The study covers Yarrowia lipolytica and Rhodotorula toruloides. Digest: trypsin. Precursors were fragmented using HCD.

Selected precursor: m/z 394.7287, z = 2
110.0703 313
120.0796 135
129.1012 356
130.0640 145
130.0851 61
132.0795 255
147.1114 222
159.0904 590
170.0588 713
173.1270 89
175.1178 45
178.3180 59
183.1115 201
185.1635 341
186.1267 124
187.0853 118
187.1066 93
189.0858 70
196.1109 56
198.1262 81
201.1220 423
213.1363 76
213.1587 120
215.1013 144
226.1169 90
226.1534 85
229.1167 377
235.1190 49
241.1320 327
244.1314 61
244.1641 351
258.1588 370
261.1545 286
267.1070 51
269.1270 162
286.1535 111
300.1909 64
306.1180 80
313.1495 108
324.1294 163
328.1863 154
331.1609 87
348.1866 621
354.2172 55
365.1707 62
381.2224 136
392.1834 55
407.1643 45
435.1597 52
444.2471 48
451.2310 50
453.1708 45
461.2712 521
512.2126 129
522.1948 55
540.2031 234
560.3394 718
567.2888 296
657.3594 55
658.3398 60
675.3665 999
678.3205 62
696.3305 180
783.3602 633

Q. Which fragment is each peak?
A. y1+ (147.11), y2+ (261.15), y3+ (348.19), y4+ (461.27), y5+ (560.34), y6+ (675.37), b2+ (229.12), b3+ (328.19), y1-H2O+ (129.10), y1-NH3+ (130.09), y2-NH3+ (244.13), y3-NH3+ (331.16), y4-NH3+ (444.25), y6-H2O+ (657.36), y6-NH3+ (658.34), a2+ (201.12), a3+ (300.19)

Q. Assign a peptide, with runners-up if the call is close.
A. IDVLSNK
Certainty: firm

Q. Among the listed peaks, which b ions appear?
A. b2 and b3.

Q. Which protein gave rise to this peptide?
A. Heat shock protein 70 family (Rt10032_c21g6535, A0A511KQ69, Rhodotorula toruloides), residues 254 to 260; the same sequence is also encoded elsewhere (other genes: 2).

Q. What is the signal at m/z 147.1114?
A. m/z 147.1114 is assigned as y1+, that is, the last residue (K), charge 1+.

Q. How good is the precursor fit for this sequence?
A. Taking 394.7293 as the calculated m/z, the error equals -1.4 ppm.